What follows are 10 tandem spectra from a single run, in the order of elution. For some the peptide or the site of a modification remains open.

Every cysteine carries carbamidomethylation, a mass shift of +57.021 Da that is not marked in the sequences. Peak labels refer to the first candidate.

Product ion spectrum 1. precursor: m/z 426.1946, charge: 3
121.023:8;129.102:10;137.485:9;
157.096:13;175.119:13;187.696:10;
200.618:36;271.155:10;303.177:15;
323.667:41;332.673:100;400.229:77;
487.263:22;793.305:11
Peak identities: 175.119 y1, 303.177 y3, 400.229 y4, 200.618 y4^2+, 487.263 y5
Sequence: HTTSVS(ph)PSPAGR (prob. 60%); or HTTS(ph)VSPSPAGR (prob. 15%); or HT(ph)TSVSPSPAGR (prob. 10%); or HTT(ph)SVSPSPAGR (prob. 5%)
The doubt is over which residue is modified.
From protein: Dedicator of cytokinesis protein 4 (DOCK4, Q8N1I0) | Measured neutral mass: 1275.562 Da

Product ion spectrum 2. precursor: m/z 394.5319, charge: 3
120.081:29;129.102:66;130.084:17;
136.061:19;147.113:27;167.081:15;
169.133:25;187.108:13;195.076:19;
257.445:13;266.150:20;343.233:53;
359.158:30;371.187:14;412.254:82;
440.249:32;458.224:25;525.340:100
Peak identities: 147.113 y1, 343.233 y3, 359.158 b3, 458.224 b4, 129.102 y1-H2O, 130.084 y1-NH3, 412.254 y4-H3PO4, 525.340 y5-H3PO4, 371.187 b7-H3PO4^2+
Sequence: DKDVTLS(ph)PVK (prob. 98%)
From protein: Biorientation of chromosomes in cell division protein 1-like 1 (BOD1L1, Q8NFC6) | Measured neutral mass: 1180.574 Da | Order not fixed by the main ion series: D1-D3, T5-S7, P8-V9

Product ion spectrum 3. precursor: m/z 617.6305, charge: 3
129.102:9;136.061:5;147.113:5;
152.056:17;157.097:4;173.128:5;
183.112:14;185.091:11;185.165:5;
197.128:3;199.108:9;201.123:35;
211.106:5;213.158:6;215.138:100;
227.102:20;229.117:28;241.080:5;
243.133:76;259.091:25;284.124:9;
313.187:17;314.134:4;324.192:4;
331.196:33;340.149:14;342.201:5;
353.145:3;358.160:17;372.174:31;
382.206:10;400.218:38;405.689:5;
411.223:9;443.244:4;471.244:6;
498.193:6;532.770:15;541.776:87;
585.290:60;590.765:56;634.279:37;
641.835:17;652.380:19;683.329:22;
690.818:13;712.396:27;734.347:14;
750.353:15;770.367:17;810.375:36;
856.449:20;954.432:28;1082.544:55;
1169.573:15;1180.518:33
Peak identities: 147.113 y1, 331.196 y3, 498.193 y4, 810.375 y7, 405.689 y7^2+, 954.432 y9, 1180.518 y11, 590.765 y11^2+, 634.279 y12^2+, 690.818 y13^2+, 243.133 b2, 372.174 b3, 471.244 b4, 129.102 y1-H2O, 313.187 y3-H2O, 157.097 y3-H2O^2+, 400.218 y4-H3PO4, 712.396 y7-H3PO4, 856.449 y9-H3PO4, 1082.544 y11-H3PO4, 541.776 y11-H3PO4^2+, 1169.573 y12-H3PO4, 585.290 y12-H3PO4^2+, 641.835 y13-H3PO4^2+, 215.138 a2, 173.128 internal LS-CO, 183.112 internal LS-H2O, 185.091 internal SP, 185.165 internal VL-CO, 199.108 internal PE-CO, 201.123 internal LS, 211.106 internal EV-H2O, 213.158 internal VL, 227.102 internal PE, 229.117 internal EV, 241.080 internal EE-H2O, 259.091 internal EE, 284.124 internal PEG, 314.134 internal SPE, 324.192 internal EVL-H2O, 340.149 internal EEV-H2O, 342.201 internal EVL, 358.160 internal EEV
Sequence: IEEVLSPEGSPSKS(ph)PSK (prob. 85%); or IEEVLSPEGSPSKSPS(ph)K (prob. 10%)
The doubt is over which residue is modified.
From protein: Gamma-adducin (ADD3, Q9UEY8) | Measured neutral mass: 1849.870 Da | Order not fixed by the main ion series: I1-E2, P7-E8, G9-S10, P11-K13, P15-S16

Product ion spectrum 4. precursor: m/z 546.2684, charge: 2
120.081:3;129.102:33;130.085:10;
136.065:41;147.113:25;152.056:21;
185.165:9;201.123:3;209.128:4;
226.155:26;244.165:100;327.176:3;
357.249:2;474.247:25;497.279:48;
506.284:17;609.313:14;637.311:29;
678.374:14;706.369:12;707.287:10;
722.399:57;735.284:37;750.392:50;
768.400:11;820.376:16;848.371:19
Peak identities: 147.113 y1, 244.165 y2, 357.249 y3, 735.284 b5, 848.371 b6, 129.102 y1-H2O, 130.085 y1-NH3, 226.155 y2-H2O, 327.176 b3-H3PO4, 474.247 b4-H3PO4, 637.311 b5-H3PO4, 750.392 b6-H3PO4, 707.287 a5, 820.376 a6, 497.279 p-H3PO4^2+, 120.081 immonium F
Sequence: RTS(ph)FYLPK (prob. 65%); or RT(ph)SFYLPK (prob. 35%)
The doubt is over which residue is modified.
From protein: Ras association domain-containing protein 1 (RASSF1, Q9NS23) | Measured neutral mass: 1090.522 Da

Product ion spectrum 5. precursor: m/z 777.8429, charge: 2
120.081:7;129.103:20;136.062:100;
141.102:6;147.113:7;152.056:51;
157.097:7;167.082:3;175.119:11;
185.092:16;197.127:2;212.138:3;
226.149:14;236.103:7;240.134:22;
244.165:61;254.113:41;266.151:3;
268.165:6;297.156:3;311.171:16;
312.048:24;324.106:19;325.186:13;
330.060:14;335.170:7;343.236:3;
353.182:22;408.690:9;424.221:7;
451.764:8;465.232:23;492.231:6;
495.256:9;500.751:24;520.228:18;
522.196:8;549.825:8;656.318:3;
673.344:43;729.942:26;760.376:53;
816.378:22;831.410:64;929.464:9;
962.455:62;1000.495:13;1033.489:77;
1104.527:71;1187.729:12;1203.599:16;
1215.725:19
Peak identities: 175.119 y1, 673.344 y5, 760.376 y6, 831.410 y7, 962.455 y8, 1033.489 y9, 1104.527 y10, 1203.599 y11, 185.092 b2, 522.196 b5, 656.318 y5-NH3, 167.082 b2-H2O, 254.113 b3-H3PO4, 353.182 b4-H3PO4, 424.221 b5-H3PO4, 495.256 b6-H3PO4, 157.097 a2
Sequence: SPS(ph)VAAMASPQLCR (prob. 60%); or S(ph)PSVAAMASPQLCR (prob. 40%)
The doubt is over which residue is modified.
From protein: Isoform 2 of 3-mercaptopyruvate sulfurtransferase (MPST, P25325-2) | Measured neutral mass: 1553.671 Da

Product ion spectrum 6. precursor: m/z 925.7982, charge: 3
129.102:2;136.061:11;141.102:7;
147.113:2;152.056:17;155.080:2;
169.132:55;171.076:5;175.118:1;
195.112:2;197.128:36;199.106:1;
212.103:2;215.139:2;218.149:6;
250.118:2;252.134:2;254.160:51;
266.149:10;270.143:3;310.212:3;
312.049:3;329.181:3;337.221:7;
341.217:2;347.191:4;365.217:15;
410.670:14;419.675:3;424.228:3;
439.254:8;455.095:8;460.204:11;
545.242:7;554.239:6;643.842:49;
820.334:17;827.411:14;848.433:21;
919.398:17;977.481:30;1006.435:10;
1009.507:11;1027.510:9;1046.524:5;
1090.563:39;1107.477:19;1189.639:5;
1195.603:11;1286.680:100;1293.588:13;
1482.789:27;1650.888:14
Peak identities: 147.113 y1, 218.149 y2, 347.191 y3, 848.433 y8, 977.481 y9, 1090.563 y10, 1189.639 y11, 1286.680 y12, 643.842 y12^2+, 1482.789 y14, 1650.888 y16, 254.160 b2, 419.675 b7^2+, 1293.588 b12, 129.102 y1-H2O, 329.181 y3-H2O, 424.228 b4-H2O, 820.334 b7-H2O, 410.670 b7-H2O^2+, 919.398 b8-H2O, 460.204 b8-H2O^2+, 1006.435 b9-H2O, 1027.510 b10-H3PO4, 1107.477 b10-H2O, 554.239 b10-H2O^2+, 1195.603 b12-H3PO4, 169.132 internal PV-CO, 197.128 internal PV, 199.106 internal TP, 252.134 internal TPA-H2O, 266.149 internal PAP, 270.143 internal TPA, 310.212 internal PVI, 365.217 internal PAPV, 439.254 internal PVIE
Sequence: RPSTS(ph)QTVSTPAPVPVIESTEAIEAK (prob. 40%); or RPS(ph)TSQTVSTPAPVPVIESTEAIEAK (prob. 30%); or RPST(ph)SQTVSTPAPVPVIESTEAIEAK (prob. 15%)
The doubt is over which residue is modified.
From protein: Nucleoprotein TPR (TPR, P12270) | Measured neutral mass: 2774.373 Da

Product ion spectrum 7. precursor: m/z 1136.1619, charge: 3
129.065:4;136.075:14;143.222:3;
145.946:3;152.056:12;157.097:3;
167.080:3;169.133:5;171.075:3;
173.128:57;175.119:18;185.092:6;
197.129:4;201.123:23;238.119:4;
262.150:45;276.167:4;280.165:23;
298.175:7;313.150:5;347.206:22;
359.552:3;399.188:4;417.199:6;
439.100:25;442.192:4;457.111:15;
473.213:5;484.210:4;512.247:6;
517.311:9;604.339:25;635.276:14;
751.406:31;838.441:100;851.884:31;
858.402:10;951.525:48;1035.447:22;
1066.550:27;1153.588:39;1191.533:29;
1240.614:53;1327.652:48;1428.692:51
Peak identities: 175.119 y1, 276.167 y2, 347.206 y3, 517.311 y5, 604.339 y6, 751.406 y7, 838.441 y8, 951.525 y9, 1066.550 y10, 1153.588 y11, 1240.614 y12, 1327.652 y13, 1428.692 y14, 201.123 b2, 417.199 b4, 399.188 b4-H2O, 173.128 a2, 157.097 internal PS-CO, 167.080 internal PS-H2O, 185.092 internal PS, 313.150 internal PSQ, 442.192 internal PSQE
Sequence: SLTDPSQESHTEAIS(ph)DAETSSSDISFSGIATR (prob. 30%); or SLTDPS(ph)QESHTEAISDAETSSSDISFSGIATR (prob. 25%); or SLTDPSQES(ph)HTEAISDAETSSSDISFSGIATR (prob. 20%); or SLTDPSQESHT(ph)EAISDAETSSSDISFSGIATR (prob. 15%)
The doubt is over which residue is modified.
From protein: Deoxynucleotidyltransferase terminal-interacting protein 2 (DNTTIP2, Q5QJE6) | Measured neutral mass: 3405.464 Da

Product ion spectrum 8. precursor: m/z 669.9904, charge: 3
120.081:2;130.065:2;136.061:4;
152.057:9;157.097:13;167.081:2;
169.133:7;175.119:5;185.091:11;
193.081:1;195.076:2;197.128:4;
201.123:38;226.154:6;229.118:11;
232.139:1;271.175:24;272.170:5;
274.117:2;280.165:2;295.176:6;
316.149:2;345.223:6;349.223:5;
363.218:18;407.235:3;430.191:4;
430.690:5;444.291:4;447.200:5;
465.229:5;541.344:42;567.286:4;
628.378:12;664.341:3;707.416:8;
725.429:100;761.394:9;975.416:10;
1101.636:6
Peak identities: 175.119 y1, 232.139 y2, 345.223 y3, 444.291 y4, 541.344 y5, 271.175 y5^2+, 628.378 y6, 725.429 y7, 363.218 y7^2+, 229.118 b2, 316.149 b3, 707.416 y7-H2O, 1101.636 y11-H3PO4, 975.416 b9-H3PO4, 201.123 a2, 157.097 internal PS-CO, 167.081 internal PS-H2O, 169.133 internal PV-CO, 185.091 internal PS, 197.128 internal PV, 226.154 internal PK
Sequence: DLSTS(ph)PKPS(ph)PIPSPVLGR (prob. 80%); or DLST(ph)SPKPS(ph)PIPSPVLGR (prob. 15%)
The doubt is over which residue is modified.
From protein: EH domain-binding protein 1 (EHBP1, Q8NDI1) | Measured neutral mass: 2006.949 Da

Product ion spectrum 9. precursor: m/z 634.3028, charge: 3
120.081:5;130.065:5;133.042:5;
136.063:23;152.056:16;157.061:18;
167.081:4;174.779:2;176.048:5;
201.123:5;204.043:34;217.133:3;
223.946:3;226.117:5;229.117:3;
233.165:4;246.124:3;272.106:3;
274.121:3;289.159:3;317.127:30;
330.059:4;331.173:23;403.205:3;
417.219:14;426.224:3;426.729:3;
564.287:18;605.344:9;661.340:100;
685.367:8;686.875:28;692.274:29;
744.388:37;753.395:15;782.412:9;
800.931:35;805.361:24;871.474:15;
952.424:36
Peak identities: 289.159 y2, 417.219 y3, 564.287 y4, 661.340 y5, 331.173 y5^2+, 871.474 y7, 605.344 y10-H3PO4^2+, 686.875 y11-H3PO4^2+, 744.388 y12-H3PO4^2+, 800.931 y13-H3PO4^2+, 201.123 internal DL-CO, 229.117 internal DL, 120.081 immonium F
Sequence: SDLDYIRS(ph)PLPFQNR (prob. 99%)
From protein: A-kinase anchor protein 9 (AKAP9, Q99996) | Measured neutral mass: 1899.887 Da | Order not fixed by the main ion series: S1-S8, P9-L10, N14-R15

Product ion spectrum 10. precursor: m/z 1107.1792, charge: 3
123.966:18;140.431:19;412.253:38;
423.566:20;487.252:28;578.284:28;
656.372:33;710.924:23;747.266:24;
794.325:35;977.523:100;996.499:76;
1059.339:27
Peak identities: 412.253 y4, 656.372 y6, 977.523 y9, 996.499 y18^2+, 487.252 internal FPLE
Sequence: AS(ph)TDNEELLQFPLELCSDSLPSHPFPPAK (prob. 35%); or AST(ph)DNEELLQFPLELCSDSLPSHPFPPAK (prob. 20%)
The doubt is over which residue is modified.
Measured neutral mass: 3318.516 Da

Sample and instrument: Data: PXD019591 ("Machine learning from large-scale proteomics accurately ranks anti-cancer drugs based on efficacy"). Biological source: Homo sapiens. Recorded for this sample: material: cancer cell line. The peptides result from digestion with trypsin. Measured on Q Exactive Plus.